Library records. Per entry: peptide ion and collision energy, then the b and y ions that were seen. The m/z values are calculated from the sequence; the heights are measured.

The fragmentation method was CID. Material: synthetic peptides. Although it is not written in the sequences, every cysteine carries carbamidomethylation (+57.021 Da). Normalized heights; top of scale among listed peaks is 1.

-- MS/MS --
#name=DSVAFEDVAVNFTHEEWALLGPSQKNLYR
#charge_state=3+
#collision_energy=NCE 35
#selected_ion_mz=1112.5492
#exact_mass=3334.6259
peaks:
373.17  0.02 b4
451.27  0.02 y3
503.28  0.04 y8^2
520.24  0.02 b5
531.79  0.09 y9^2
565.31  0.03 y4
588.33  0.06 y10^2
644.87  0.02 y11^2
649.28  0.03 b6
680.39  0.03 y12^2
693.40  0.03 y5
764.31  0.04 b7
773.43  0.05 y13^2
821.46  0.03 y6
831.38  0.02 b15^2
863.38  0.04 b8
895.90  0.02 b16^2
902.47  0.05 y15^2
908.49  0.03 y7
934.42  0.09 b9
971.00  0.13 y16^2
988.94  0.33 b17^2
1005.55  0.21 y8
1021.53  0.16 y17^2
1024.46  0.12 b18^2
1033.48  0.04 b10
1062.57  0.45 y9
1081.00  0.05 b19^2
1095.06  0.21 y18^2
1137.54  0.02 b20^2
1152.08  0.78 y19^2
1166.05  0.03 b21^2
1175.65  0.13 y10
1201.62  0.57 y20^2
1237.13  1.00 y21^2
1258.09  0.01 b23^2
1286.67  0.32 y22^2
1288.74  0.09 y11
1294.59  0.02 b12
1344.18  0.57 y23^2
1359.77  0.04 y12
1386.17  0.01 b25^2
1408.70  0.52 y24^2
1482.24  0.38 y25^2
1499.73  0.03 b27^2
1517.76  0.23 y26^2
1532.70  0.01 b14
1545.85  0.03 y13
1790.79  0.01 b16

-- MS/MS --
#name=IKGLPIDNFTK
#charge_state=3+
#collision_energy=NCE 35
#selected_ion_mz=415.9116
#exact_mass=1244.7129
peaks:
147.11  0.01 y1
242.19  0.04 b2
248.16  0.02 y2
255.18  0.21 b5^2
299.21  0.04 b3
311.72  0.41 b6^2
312.65  0.10 y5^2
369.23  0.24 b7^2
395.23  0.07 y3
499.79  0.02 b9^2
502.77  0.04 y9^2
509.27  0.44 y4
550.31  0.06 b10^2
566.82  0.08 y10^2
622.43  0.06 b6
624.30  1.00 y5
737.38  0.09 y6

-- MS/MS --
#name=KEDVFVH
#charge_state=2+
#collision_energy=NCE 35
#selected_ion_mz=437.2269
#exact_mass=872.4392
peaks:
156.08  1.00 y1
255.15  0.18 y2
258.14  0.09 b2
373.17  0.18 b3
402.21  0.18 y3
472.24  0.06 b4
501.28  0.27 y4
616.31  0.58 y5
619.31  0.12 b5
718.38  0.94 b6
745.35  0.91 y6

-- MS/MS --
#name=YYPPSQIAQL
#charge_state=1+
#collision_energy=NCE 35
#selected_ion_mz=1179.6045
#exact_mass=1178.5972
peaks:
736.33  0.01 b6
756.43  0.01 y7
849.41  0.06 b7
853.48  1.00 y8
920.45  0.05 b8
1048.51  0.09 b9

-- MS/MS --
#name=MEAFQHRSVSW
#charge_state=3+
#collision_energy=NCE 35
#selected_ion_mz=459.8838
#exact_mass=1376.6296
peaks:
205.10  0.23 y1
261.09  0.18 b2
292.13  0.10 y2
332.13  0.03 b3
372.66  0.02 b6^2
386.20  0.03 y6^2
391.20  0.02 y3
450.71  0.16 b7^2
478.23  0.03 y4
479.20  0.02 b4
494.23  0.03 b8^2
523.76  0.11 y8^2
543.76  0.12 b9^2
559.28  1.00 y9^2
587.28  0.83 b10^2
607.25  0.01 b5
623.80  0.89 y10^2
634.33  0.07 y5
771.39  0.02 y6

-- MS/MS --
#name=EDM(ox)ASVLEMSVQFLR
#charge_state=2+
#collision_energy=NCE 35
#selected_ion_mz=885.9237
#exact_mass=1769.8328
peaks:
435.27  0.15 y3
550.18  0.05 b5
563.33  0.45 y4
649.25  0.10 b6
662.40  0.30 y5
749.43  0.80 y6
762.33  0.20 b7
763.89  0.05 y13^2
821.40  0.05 y14^2
880.47  0.25 y7
1009.51  0.65 y8
1022.42  0.25 b9
1109.45  0.10 b10
1122.60  1.00 y9
1208.52  0.10 b11
1221.67  0.20 y10
1308.70  0.15 y11
1336.58  0.15 b12
1483.64  0.10 b13
1596.73  0.15 b14